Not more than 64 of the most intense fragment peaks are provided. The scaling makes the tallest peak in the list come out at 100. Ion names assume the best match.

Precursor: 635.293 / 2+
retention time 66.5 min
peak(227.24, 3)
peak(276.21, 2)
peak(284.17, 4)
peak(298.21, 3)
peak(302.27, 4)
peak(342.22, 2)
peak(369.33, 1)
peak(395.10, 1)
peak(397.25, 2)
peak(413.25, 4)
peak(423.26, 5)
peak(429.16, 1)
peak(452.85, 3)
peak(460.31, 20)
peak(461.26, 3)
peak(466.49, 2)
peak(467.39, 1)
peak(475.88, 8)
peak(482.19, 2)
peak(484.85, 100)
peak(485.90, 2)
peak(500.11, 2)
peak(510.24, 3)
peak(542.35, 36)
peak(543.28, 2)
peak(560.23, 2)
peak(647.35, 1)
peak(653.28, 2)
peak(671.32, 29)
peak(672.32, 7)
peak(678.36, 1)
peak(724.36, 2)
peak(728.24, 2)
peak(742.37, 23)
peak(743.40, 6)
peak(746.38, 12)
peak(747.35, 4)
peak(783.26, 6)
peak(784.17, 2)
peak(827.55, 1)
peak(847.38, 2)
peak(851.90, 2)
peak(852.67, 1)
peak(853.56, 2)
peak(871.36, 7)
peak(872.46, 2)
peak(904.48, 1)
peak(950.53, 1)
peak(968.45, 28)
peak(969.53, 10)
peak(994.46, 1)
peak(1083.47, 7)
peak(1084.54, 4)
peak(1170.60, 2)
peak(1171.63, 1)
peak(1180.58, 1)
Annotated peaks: y2 +TR = 276.21, y3 +M(ox) = 423.26, y5 +FT = 671.32, y6 +A = 742.37, y7 +E = 871.36, y8 +P = 968.45, y8^2+ = 484.85, y9 +D = 1083.47, y9^2+ = 542.35, b3 +VSD = 302.27, b7 = 746.38, b8 +T = 847.38, b9 +M(ox) = 994.46, y8-18^2+ = 475.88, b3-18 = 284.17, b5-18 = 510.24, y5 isotope = 672.32, y6 isotope = 743.40, b7 isotope = 747.35, y7 isotope = 872.46, y8 isotope = 969.53, y9 isotope = 1084.54
Proposed peptide: VSDPEAFTM(ox)TR
P(correct): 0.99
Modifications: oxidation on M9; Matched intensity: 79%; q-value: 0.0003; From protein: Cystathionine beta-synthase (Bd3796, Q6MGX3); Measured neutral mass: 1268.571 Da

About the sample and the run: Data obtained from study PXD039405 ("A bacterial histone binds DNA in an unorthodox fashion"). Experimental condition: organism: Bdellovibrio bacteriovorus; material: cells; extract: sucrose gradient top fraction (soluble cytosolic proteins); method: LTQ Orbitrap Velos, CID, 120 min stepped gradient. The protein sample was treated with trypsin for digestion. The spectra were recorded with CID fragmentation. Fragments were measured at unit resolution, so match them within 0.5 m/z.